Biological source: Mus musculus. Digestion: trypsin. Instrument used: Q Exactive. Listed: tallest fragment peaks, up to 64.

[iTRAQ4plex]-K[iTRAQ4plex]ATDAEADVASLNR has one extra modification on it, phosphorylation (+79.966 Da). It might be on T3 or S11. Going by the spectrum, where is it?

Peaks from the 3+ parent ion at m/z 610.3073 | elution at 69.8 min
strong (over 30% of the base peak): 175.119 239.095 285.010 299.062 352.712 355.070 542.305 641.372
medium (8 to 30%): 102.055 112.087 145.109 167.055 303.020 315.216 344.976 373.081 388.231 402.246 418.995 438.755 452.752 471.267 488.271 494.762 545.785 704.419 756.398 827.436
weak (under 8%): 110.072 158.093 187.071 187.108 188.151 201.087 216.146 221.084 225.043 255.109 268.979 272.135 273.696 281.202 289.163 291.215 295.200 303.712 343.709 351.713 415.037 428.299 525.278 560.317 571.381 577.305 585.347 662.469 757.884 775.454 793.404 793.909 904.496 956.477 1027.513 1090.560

S11, not T3, is consistent with b4++ at 352.712, b6++ at 452.752 and b8++ at 545.785. Modification site S11, peptide [iTRAQ4plex]-K[iTRAQ4plex]ATDAEADVAS[Phospho]LNR.

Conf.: 0.99
Explained peaks: 175.119 -> y1+, 289.163 -> y2+, 402.246 -> y3+, 295.200 -> b3++, 704.419 -> b4+, 352.712 -> b4++, 775.454 -> b5+, 388.231 -> b5++, 904.496 -> b6+, 452.752 -> b6++, 488.271 -> b7++, 1090.560 -> b8+, 545.785 -> b8++, 158.093 -> y1-NH3+, 272.135 -> y2-NH3+, 471.267 -> y4-H3PO4+, 542.305 -> y5-H3PO4+, 641.372 -> y6-H3PO4+, 756.398 -> y7-H3PO4+, 827.436 -> y8-H3PO4+, 956.477 -> y9-H3PO4+, 1027.513 -> y10-H3PO4+, 571.381 -> b3-H2O+, 343.709 -> b4-H2O++, 187.071 -> internal DA, 201.087 -> internal AE, 102.055 -> imm(E), 112.087 -> imm(R-NH3), 145.109 -> whole tag